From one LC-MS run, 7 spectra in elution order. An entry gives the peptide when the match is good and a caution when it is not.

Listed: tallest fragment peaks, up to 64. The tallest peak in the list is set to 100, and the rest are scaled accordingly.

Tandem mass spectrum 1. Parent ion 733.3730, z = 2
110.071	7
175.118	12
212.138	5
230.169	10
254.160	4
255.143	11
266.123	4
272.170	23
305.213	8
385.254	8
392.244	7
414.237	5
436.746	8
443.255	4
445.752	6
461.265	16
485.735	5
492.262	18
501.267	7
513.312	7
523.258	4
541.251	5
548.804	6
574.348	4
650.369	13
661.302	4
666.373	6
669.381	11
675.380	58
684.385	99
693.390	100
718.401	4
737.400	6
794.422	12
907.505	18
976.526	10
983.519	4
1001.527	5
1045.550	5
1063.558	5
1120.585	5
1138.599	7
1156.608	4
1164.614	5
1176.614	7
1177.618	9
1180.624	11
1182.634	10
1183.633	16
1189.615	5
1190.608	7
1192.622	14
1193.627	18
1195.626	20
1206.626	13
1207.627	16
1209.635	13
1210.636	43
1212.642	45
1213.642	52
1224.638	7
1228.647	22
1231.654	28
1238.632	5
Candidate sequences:
1) (+304.21)-SS(+79.97)LGSHQLPR: 98%
Formula: C53[13C]7H102N17[15N]2O21P
Precursor mass error: -6.6 ppm
Assignments:
y1 175.118
y2 272.170
y3 385.254
y4 513.312
y5 650.369
y6 737.400
y7 794.422
y8 907.505
b1 392.244
b7^2 541.251
y2-H2O 254.160
y2-NH3 255.143
y9-H3PO4 976.526
b2-H3PO4 461.265
b3-H3PO4 574.348
b5-H3PO4 718.401
b7-H3PO4 983.519
b7-H3PO4^2 492.262
b8-H3PO4^2 548.804
p-H3PO4^2 684.385
imm(H) 110.071
cleaved tag 305.213

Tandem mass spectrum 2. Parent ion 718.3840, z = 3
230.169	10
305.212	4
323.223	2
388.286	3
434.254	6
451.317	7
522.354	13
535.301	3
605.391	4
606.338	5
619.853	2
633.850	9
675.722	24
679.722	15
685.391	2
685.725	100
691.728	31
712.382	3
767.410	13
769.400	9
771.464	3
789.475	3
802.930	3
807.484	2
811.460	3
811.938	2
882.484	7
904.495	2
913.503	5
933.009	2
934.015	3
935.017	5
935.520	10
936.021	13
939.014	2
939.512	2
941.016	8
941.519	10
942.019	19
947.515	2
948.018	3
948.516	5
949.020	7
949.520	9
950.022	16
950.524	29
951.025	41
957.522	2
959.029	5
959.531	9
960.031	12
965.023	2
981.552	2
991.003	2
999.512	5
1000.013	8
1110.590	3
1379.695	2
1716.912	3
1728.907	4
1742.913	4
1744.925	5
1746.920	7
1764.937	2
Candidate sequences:
1) (+304.21)-ETAYIVERPST(+79.97)AK(+304.21): 85%
2) (+304.21)-ETAYIVERPS(+79.97)TAK(+304.21): 15%
Same sequence; the site is what is uncertain.
Formula: C80[13C]14H156N19[15N]4O31P
Precursor mass error: -5.8 ppm
Assignments for the leading candidate:
y1 451.317
y2 522.354
b1 434.254
b2 535.301
b3 606.338
b4 769.400
b5 882.484
b6 981.552
b7 1110.590
b8^2 633.850
y3-H3PO4 605.391
y5-H3PO4 789.475
y12-H3PO4^2 811.460
b11-H3PO4^2 767.410
b12-H3PO4^2 802.930
p-H3PO4^3 685.725
p-H2O^3 712.382
cleaved tag 305.212

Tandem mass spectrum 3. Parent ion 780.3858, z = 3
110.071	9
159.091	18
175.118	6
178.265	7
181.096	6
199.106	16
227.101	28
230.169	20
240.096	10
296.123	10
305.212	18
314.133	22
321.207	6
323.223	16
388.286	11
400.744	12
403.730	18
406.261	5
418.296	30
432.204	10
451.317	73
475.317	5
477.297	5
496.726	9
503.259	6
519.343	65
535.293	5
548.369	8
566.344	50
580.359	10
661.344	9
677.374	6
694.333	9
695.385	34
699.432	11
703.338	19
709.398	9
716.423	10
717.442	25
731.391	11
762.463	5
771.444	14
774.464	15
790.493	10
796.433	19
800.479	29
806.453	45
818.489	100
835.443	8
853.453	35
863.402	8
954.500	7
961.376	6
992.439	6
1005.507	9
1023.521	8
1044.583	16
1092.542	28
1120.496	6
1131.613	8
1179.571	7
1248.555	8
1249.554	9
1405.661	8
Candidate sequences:
1) (+304.21)-LTPTTPESSS(+79.97)TGTEDK(+304.21): 60%
2) (+304.21)-LTPTTPESS(+79.97)STGTEDK(+304.21): 30%
Same sequence; the site is what is uncertain.
Assignments for the leading candidate:
y1 451.317
y2 566.344
y3 695.385
y4 796.433
y5 853.453
y6 954.500
b1 418.296
b2 519.343
b4 717.442
b5 818.489
b7 1044.583
b8 1131.613
y3-H2O 677.374
y5-H2O 835.443
y7-H3PO4 1023.521
b4-H2O 699.432
b5-H2O 800.479
a5 790.493
internal-TP-H2O 181.096
internal-TP 199.106
internal-PE 227.101
internal-PES-H2O 296.123
internal-PES 314.133
cleaved tag 305.212

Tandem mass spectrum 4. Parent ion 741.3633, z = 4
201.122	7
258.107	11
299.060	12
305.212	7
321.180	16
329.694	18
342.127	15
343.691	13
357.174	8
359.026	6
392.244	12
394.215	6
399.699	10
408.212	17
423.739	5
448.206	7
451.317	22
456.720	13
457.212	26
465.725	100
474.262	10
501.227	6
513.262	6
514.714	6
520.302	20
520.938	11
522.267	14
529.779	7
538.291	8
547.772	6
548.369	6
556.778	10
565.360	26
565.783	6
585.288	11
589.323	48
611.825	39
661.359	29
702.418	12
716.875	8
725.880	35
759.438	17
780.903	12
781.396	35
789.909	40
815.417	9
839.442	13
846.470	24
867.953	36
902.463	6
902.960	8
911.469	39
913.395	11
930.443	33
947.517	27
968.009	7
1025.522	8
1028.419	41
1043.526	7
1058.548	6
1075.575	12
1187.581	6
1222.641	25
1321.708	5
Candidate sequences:
1) (+304.21)-SQS(+79.97)PEDLSGVQEVFQTSGHNK(+304.21): 99%
Formula: C111[13C]14H199N30[15N]4O46P
Precursor mass error: -4.2 ppm
Assignments:
y1 451.317
y2 565.360
y3 702.418
y4 759.438
y5 846.470
y5^2 423.739
y6 947.517
y6^2 474.262
y7 1075.575
y7^2 538.291
y8 1222.641
y8^2 611.825
y9 1321.708
y9^2 661.359
y10^2 725.880
y11^2 789.909
y12^2 839.442
y13^2 867.953
y14^2 911.469
y15^2 968.009
y16^2 1025.522
b1 392.244
b2 520.302
b5 913.395
b6 1028.419
y7-NH3 1058.548
y7-NH3^2 529.779
y11-H2O^2 780.903
y11-NH3^2 781.396
y14-H2O^2 902.463
y14-NH3^2 902.960
b3-H3PO4 589.323
b5-H3PO4 815.417
b6-H3PO4 930.443
b7-H3PO4 1043.526
b9-H3PO4 1187.581
p-H3PO4^4 716.875
internal-LS 201.122
internal-QE 258.107
internal-PED 342.127
internal-VQE 357.174
cleaved tag 305.212

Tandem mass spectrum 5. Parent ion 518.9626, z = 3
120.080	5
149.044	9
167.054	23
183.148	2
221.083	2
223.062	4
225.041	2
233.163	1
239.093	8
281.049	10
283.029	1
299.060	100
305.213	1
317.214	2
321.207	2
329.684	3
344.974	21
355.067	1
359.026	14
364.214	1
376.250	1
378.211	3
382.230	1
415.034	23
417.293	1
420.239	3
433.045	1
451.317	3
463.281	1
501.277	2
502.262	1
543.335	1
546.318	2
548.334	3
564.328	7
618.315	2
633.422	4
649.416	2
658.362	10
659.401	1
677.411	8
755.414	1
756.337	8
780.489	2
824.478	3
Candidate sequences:
1) (+304.21)-ASTIFLS(+79.97)K(+304.21): 90%
Formula: C56[13C]14H118N11[15N]4O21P
Precursor mass error: -3.6 ppm
Assignments:
y1 451.317
y2 618.315
b1 376.250
b2 463.281
b3 564.328
b4 677.411
b5 824.478
y3-H3PO4 633.422
y3-H3PO4^2 317.214
y4-H3PO4 780.489
b3-H2O 546.318
b4-H2O 659.401
a4 649.416
imm(F) 120.080
cleaved tag 305.213

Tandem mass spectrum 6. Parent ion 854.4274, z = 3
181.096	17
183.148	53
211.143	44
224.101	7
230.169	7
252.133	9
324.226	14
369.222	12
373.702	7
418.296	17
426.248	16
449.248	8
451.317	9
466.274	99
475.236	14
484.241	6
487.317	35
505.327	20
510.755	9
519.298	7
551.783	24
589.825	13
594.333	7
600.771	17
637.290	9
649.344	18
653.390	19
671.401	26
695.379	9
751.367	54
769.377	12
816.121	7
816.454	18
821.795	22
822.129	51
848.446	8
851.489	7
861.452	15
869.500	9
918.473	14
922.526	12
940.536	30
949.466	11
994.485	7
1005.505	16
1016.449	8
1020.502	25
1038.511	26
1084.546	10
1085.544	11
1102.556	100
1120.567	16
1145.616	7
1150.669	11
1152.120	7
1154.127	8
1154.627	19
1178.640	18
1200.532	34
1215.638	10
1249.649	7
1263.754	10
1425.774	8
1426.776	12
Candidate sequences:
1) (+304.21)-LS(+79.97)PSPTAPILPSGPS(+79.97)TQPPPR: 55%
2) (+304.21)-LSPS(+79.97)PTAPILPSGPS(+79.97)TQPPPR: 40%
Same sequence; the site is what is uncertain.
Assignments for the leading candidate:
y3 369.222
y4 466.274
y5 594.333
y6 695.379
y9 1016.449
y11 1200.532
y11^2 600.771
b1 418.296
b4 769.377
b7 1038.511
y4-NH3 449.248
y8-H3PO4 861.452
y9-H3PO4 918.473
y10-H3PO4 1005.505
y11-H3PO4 1102.556
y11-H3PO4^2 551.783
y12-H3PO4 1215.638
y14-H3PO4 1425.774
b2-H3PO4 487.317
b4-H3PO4 671.401
b4-H2O 751.367
b6-H3PO4 869.500
b6-H2O 949.466
b7-H3PO4 940.536
b7-H2O 1020.502
b9-H3PO4 1150.669
b10-H3PO4 1263.754
internal-PI-CO 183.148
internal-PI 211.143
internal-PIL 324.226
y14-H3PO4 isotope 1426.776

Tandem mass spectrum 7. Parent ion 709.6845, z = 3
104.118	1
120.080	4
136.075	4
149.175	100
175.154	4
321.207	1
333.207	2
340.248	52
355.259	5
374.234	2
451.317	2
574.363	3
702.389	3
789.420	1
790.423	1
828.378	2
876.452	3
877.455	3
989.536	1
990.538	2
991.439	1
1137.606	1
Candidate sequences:
1) (+304.21)-S(+79.97)PSTAYFLSSPFSPVR: 75%
2) (+304.21)-SPS(+79.97)TAYFLSSPFSPVR: 10%
Same sequence; the site is what is uncertain.
Assignments for the leading candidate:
y6 702.389
y7 789.420
y8 876.452
y9 989.536
b5 828.378
b6 991.439
imm(F) 120.080
imm(Y) 136.075
y9 isotope 990.538

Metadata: Sample conditions: fraction: 7. Enzyme used for proteolysis: trypsin. The fragments were produced by HCD.